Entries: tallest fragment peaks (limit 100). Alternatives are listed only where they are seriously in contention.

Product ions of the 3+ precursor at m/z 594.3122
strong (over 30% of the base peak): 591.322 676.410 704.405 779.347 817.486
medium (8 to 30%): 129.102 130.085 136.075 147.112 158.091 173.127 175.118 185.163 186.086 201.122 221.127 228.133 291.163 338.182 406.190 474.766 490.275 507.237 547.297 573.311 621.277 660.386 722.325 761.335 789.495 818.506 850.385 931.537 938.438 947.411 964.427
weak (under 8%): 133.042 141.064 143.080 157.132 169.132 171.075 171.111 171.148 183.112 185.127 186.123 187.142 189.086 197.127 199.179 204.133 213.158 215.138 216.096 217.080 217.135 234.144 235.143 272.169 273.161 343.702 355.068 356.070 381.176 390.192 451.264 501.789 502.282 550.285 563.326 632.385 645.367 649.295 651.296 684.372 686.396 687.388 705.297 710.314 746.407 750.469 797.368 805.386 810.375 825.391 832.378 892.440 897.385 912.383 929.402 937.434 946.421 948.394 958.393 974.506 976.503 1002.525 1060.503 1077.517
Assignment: RVYATILNAGTNTDGSK
Certainty: 0.99
Modified residues: none
Elemental formula: C75H125N23O27
Monoisotopic mass: 1779.9115 Da
Intensity explained: 71%
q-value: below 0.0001
Protein: Fatty acid synthase (Fasn, P19096)
Measured neutral mass: 1779.915 Da
Order not fixed by the main ion series: R1-A4
Peak annotations: 704.41 (b6); 591.32 (b5); 779.35 (y8); 676.41 (a6); 817.49 (b7); 573.31 (b5-18); 136.08 (imm Y); 964.43 (y10); 129.10 (y1-18); 291.16 (y3); 850.39 (y9); 147.11 (y1); 228.13 (int(LN)); 621.28 (y6); 722.33 (y7); 931.54 (b8); 507.24 (y5); 789.50 (a7); 761.34 (y8-18); 947.41 (y10-17); 130.09 (y1-17); 186.09 (int(NA)); 406.19 (y4); 490.28 (b4); 158.09 (int(NA-28)); 832.38 (y9-18); 187.14 (int(TI-28)); 189.09 (int(TD-28)); 563.33 (a5); 501.79 (b9^2+); 217.08 (int(TD)); 1077.52 (y11); 946.42 (y10-18); 197.13 (int(TI-18)); 215.14 (int(TI)); 686.40 (b6-18); 234.14 (y2); 343.70 (b6-18^2+); 216.10 (int(TN)); 381.18 (y8-18^2+); 705.30 (y7-17)

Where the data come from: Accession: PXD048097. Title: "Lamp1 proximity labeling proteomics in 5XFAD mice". This one is from Mus musculus. The protein sample was treated with trypsin for digestion. Instrument: Q Exactive (fragmentation by HCD).